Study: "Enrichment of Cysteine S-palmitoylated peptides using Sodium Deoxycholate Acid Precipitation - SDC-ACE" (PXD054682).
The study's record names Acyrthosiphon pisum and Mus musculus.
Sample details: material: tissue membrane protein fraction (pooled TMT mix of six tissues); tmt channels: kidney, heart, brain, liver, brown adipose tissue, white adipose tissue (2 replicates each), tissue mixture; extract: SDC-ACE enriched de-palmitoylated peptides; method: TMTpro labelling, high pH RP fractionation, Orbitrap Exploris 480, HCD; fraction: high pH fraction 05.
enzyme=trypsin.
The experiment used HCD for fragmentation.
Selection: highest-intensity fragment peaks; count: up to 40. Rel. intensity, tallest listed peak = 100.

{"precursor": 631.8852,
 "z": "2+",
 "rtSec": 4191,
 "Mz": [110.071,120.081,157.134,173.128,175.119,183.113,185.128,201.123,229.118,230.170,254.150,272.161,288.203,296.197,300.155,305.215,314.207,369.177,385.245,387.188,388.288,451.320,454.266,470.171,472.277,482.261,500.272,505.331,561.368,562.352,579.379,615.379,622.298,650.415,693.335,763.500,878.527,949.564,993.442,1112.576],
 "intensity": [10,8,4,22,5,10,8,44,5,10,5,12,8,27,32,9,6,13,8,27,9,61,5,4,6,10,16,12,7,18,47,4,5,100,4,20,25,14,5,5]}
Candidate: ISLADIAQK[+304.2071]
Conf.: confident, 99%
Other possibilities: -
Modified residues: a TMTpro tag on K9
Elemental formula: C50[13C]7H100N12[15N]2O17
Bonds covered: 7 of 8
Taxon: Mus musculus
Order not shown by the fragments: I1-S2
Assigned peaks: 157.134 (internal LA-CO), 173.128 (a2+), 183.113 (b2-H2O+), 185.128 (internal LA), 201.123 (b2+), 229.118 (internal DI), 254.150 (internal SLA-H2O), 272.161 (internal SLA), 296.197 (b3-H2O+), 300.155 (internal LAD), 305.215 (whole tag), 314.207 (b3+), 385.245 (b4+), 387.188 (internal SLAD), 451.320 (y1+), 472.277 (a5+), 482.261 (b5-H2O+), 500.272 (b5+), 561.368 (y2-H2O+), 562.352 (y2-NH3+), 579.379 (y2+), 650.415 (y3+), 763.500 (y4+), 878.527 (y5+), 949.564 (y6+)